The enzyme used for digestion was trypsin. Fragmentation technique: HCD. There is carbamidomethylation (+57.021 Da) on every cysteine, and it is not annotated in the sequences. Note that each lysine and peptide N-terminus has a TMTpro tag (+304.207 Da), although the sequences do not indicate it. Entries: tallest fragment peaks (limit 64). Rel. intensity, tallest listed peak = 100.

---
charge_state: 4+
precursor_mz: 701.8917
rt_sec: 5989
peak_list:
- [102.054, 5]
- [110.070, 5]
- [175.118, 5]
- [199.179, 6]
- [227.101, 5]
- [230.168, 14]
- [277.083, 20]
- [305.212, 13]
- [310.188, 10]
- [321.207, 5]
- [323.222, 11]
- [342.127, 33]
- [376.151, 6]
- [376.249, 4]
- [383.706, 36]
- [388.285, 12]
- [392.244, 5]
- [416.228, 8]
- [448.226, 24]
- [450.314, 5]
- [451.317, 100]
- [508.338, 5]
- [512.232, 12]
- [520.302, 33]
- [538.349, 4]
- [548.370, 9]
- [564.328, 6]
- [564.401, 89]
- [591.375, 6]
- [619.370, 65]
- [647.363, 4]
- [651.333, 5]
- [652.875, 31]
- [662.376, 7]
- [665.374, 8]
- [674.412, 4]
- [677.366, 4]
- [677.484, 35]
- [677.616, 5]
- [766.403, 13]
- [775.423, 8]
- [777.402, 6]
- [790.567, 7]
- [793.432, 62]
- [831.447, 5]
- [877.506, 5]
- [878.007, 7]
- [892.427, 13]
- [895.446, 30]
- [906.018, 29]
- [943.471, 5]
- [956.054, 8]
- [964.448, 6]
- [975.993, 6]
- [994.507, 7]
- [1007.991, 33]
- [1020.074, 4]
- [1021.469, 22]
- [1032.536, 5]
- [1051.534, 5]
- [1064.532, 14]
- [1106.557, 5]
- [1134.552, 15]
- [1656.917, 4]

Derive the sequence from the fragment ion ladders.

With m/z 701.8917 and charge 4+, the precursor has a neutral mass of 2803.538 Da.

y series read C-terminus first; origin at water plus a proton (19.018):
y1 451.317: +432.299 = K(+304.21)
y2 564.401: +113.084 = L/I
y3 677.484: +113.083 = L/I
y4 790.567: +113.083 = L/I
Mass difference, last y ion to MH+: 2013.98 = residues left unassigned

b series, read from the N-terminus, starting from a proton (1.007):
b1 392.244: +391.237 = S with the terminal +304.21
b2 520.302: +128.058 = Q
b3 619.370: +99.068 = V
b4 766.403: +147.033 = M(+15.99)
b5 895.446: +129.043 = E
b6 994.507: +99.061 = V
b7 1051.534: +57.027 = G

Across the two ladders, b 1051.534 to the complement of y 790.567: 963.45 = residues left unassigned

Sequence with mass gaps: SQVM[Oxidation]EVG[963.45]LLLK. Any L could be I.

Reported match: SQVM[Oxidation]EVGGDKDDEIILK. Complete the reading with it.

GDK[TMTpro]DDE weighs 963.447, for the gap of 963.45.
Total: 2803.546 Da calculated, 2803.538 Da from the precursor.

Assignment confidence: secure, 99%
Ions assigned: 102.054 = Imm-E | 277.083 = M[Oxidation]E internal | 305.212 = cleaved tag | 376.151 = VM[Oxidation]E internal | 392.244 = b1 | 451.317 = y1 | 520.302 = b2 | 564.401 = y2 | 591.375 = a3 | 619.370 = b3 | 662.376 = GGDK internal | 677.484 = y3 | 766.403 = b4 | 790.567 = y4 | 831.447 = b5-64 | 877.506 = y10^2+ | 878.007 = y10^2+ isotope | 895.446 = b5 | 906.018 = y11^2+ | 943.471 = b12^2+ | 994.507 = b6 | 1007.991 = b13^2+ | 1020.074 = y13^2+ | 1051.534 = b7 | 1064.532 = b14^2+